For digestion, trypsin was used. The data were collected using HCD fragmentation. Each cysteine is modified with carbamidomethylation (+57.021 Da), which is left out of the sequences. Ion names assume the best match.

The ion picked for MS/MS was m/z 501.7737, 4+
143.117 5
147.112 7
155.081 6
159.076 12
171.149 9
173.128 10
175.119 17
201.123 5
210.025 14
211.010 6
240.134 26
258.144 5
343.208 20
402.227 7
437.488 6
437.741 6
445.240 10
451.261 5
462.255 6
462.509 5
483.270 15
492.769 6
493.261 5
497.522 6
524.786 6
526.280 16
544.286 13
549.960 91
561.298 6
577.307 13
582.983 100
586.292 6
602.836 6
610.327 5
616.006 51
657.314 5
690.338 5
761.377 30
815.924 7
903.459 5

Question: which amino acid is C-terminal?
It is arginine (R).

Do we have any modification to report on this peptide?
The answer is no.

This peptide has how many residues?
Residues: 18.

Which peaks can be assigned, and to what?
175.12 [y1], 343.21 [y6 2+], 524.79 [y9 2+], 602.84 [y10 2+], 402.23 [y10 3+], 483.27 [y12 3+], 526.28 [y13 3+], 549.96 [y14 3+], 582.98 [y15 3+], 437.49 [y15 4+], 616.01 [y16 3+], 462.26 [y16 4+], 159.08 [b2], 258.14 [b3], 815.92 [y14-NH3 2+], 240.13 [b3-H2O], 497.52 [precursor-NH3 4+], 173.13 [int. TV-CO], 201.12 [int. TV], 437.74 [y15 4+ iso1], 462.51 [y16 4+ iso1]

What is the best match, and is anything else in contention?
GTVVAEKDRPHEGTRPVR
Reliability: very strong